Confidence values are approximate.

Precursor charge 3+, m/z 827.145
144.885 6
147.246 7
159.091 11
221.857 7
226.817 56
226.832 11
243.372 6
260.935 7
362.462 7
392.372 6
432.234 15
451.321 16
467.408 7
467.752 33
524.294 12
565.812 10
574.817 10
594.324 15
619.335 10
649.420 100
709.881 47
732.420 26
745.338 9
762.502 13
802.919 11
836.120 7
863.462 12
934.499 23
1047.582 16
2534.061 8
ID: (tmtpro)-QDALMALTGNVWLIPTK(tmtpro) - 99%
Share of listed intensity explained: 43%
Bonds covered: 8 of 16
Precursor neutral mass: 2478.413 Da
Order not fixed by the main ion series: Q1-A3, T8-L13, P15-T16
Marked peaks:
W immonium	159.091
y1	451.321
b3	619.335
y3	649.420
b4	732.420
y4	762.502
b5	863.462
b6	934.499
b7	1047.582

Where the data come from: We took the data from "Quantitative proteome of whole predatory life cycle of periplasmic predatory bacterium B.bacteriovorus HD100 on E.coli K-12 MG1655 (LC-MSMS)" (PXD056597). The biological source of the sample is Bdellovibrio bacteriovorus HD100. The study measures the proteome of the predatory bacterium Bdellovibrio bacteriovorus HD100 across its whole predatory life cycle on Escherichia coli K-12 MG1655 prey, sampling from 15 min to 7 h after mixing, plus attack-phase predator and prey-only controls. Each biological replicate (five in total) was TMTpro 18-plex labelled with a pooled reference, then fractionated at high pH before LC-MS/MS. Sample details: strain: HD100 and K-12 MG1655; material: cell pellet; genotype: wild type; medium: Ca/HEPES buffer. enzyme=trypsin. Mass spectrometer used: Orbitrap Fusion Lumos.